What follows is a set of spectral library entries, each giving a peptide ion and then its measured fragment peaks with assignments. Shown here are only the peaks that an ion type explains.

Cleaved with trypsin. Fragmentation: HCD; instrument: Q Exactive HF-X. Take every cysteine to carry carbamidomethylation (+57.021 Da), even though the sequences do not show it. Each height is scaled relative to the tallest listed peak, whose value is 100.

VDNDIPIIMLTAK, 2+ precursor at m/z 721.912
147.115:13 <y1+>;187.110:19 <a2+>;201.126:18 <y2-NH3+>;215.106:65 <b2+>;218.153:14 <y2+>
345.108:22 <int(DND)>;444.178:48 <b4+>;455.275:9 <int(PIIM)>;563.330:10 <y5+>;886.555:100 <y8+>
Certainty: very strong

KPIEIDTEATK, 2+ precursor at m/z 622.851
129.104:100 <y1-H2O+>;130.089:15 <y1-NH3+>;147.115:31 <y1+>;183.152:24 <int(PI-CO)>;211.147:13 <int(PI)>
226.159:17 <b2+>;248.164:25 <y2+>;319.202:17 <y3+>;321.233:14 <b3-H2O+>;339.244:12 <b3+>
340.194:11 <b6-NH3++>;549.297:24 <y5+>;558.801:50 <y10++>;613.843:50 <p-H2O++>;614.340:64 <p-NH3++>
777.409:17 <y7+>;906.455:35 <y8+>;926.496:14 <b8+>;997.535:13 <b9+>;1019.539:33 <y9+>
1098.591:15 <b10+>;1116.594:60 <y10+>
Certainty: very strong

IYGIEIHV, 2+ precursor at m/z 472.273
110.073:18 <immonium H>;136.078:100 <immonium Y>;143.120:4 <int(GI-CO)>;171.115:7 <int(GI)>;215.142:5 <int(IE-CO)>
221.095:3 <int(YG)>;237.138:5 <y2-H2O+>;243.138:3 <int(IE)>;249.163:99 <a2+>;251.154:8 <int(IH)>
255.149:90 <y2+>;277.159:17 <b2+>;300.160:13 <int(GIE)>;334.181:9 <b3+>;368.234:18 <y3+>
380.199:4 <int(EIH)>;413.246:4 <int(GIEI)>;415.729:4 <y7++>;463.223:6 <int(YGIE)>;479.269:4 <y4-H2O+>
497.279:10 <y4+>;610.362:5 <y5+>;649.376:6 <y6-H2O+>;667.386:71 <y6+>;812.434:3 <y7-H2O+>
830.451:36 <y7+>
Certainty: very strong

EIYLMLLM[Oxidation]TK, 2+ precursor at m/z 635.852
129.104:39 <y1-H2O+>;130.088:23 <y1-NH3+>;136.078:78 <immonium Y>;147.115:65 <y1+>;215.142:100 <a2+>
243.137:42 <b2+>;508.285:24 <y4+>;621.377:30 <y5+>;688.416:22 <y6-CH4SO+>;752.407:44 <y6+>
865.499:26 <y7+>
Certainty: very strong